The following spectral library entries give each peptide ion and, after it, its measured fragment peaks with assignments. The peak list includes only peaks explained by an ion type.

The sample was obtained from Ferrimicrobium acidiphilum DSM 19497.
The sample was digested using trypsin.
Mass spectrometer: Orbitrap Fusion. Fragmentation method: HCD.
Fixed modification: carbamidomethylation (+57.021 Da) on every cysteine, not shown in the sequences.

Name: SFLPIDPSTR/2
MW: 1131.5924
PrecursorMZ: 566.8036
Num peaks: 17
120.080 26 immonium F
175.119 37 y1
183.149 101 int LP-CO
185.092 44 int PS
207.112 344 a2
211.143 62 int LP
229.117 27 int ID
235.107 390 b2
326.171 66 int PID
348.190 48 b3
393.211 459 y7++
449.755 73 y8++
460.252 580 y4
575.278 188 y5
688.360 89 y6
785.415 999 y7
898.501 91 y8
How sure: confident

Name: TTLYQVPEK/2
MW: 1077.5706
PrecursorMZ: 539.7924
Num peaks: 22
129.102 39 y1-H2O
130.086 279 y1-NH3
136.075 73 immonium Y
147.112 67 y1
175.107 404 a2
185.092 269 b2-H2O
203.103 339 b2
227.102 72 int PE
249.160 125 int LY-CO
277.155 40 int LY
292.130 83 int YQ
298.176 229 b3-H2O
355.194 49 y3-H2O
373.208 977 y3
405.214 136 int LYQ
472.277 217 y4
582.320 55 y5-H2O
583.312 135 y5-NH3
600.336 312 y5
763.400 999 y6
876.485 949 y7
977.537 85 y8
How sure: confident

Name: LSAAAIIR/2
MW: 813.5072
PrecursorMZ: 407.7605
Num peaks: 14
143.081 39 int AA
159.077 49 int SA
173.128 272 a2
175.119 114 y1
183.112 174 b2-H2O
201.123 204 b2
254.150 146 b3-H2O
271.176 64 y2-NH3
288.204 66 y2
401.288 90 y3
472.324 331 y4
543.361 402 y5
614.400 999 y6
701.431 963 y7
How sure: confident